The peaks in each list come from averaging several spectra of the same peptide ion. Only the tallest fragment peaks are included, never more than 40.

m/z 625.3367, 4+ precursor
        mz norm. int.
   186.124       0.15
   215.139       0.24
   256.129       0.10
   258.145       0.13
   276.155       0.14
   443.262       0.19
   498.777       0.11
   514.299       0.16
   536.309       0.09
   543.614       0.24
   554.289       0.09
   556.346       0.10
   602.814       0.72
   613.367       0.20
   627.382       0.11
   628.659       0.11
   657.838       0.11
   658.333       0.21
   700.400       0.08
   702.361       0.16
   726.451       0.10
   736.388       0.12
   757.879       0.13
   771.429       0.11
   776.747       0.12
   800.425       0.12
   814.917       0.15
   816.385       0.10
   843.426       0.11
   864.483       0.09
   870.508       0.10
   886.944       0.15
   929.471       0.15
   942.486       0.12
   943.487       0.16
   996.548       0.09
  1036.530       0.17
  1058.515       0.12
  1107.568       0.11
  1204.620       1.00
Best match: (+43.01)-LAASKVLSGPQAQPAGDKAEFIEK [0.60] or LAASK(+43.01)VLSGPQAQPAGDKAEFIEK [0.40]
Same sequence; the site is what is uncertain.
Annotation for the first candidate:
258.145  y2-H2O
276.155  y2
514.299  b5
536.309  y4
543.614  y15^3
554.289  y10^2
602.814  y11^2
613.367  b6
657.838  y12-H2O^2
658.333  y12-NH3^2
702.361  y13^2
726.451  b7
736.388  y6
757.879  y14-NH3^2
814.917  y15^2
843.426  y16^2
864.483  y7
870.508  b9
886.944  y17^2
943.487  y18^2
1036.530  y9
1107.568  y10
1204.620  y11

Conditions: Sample source (organism): Escherichia coli. MS2 fragmentation method: HCD.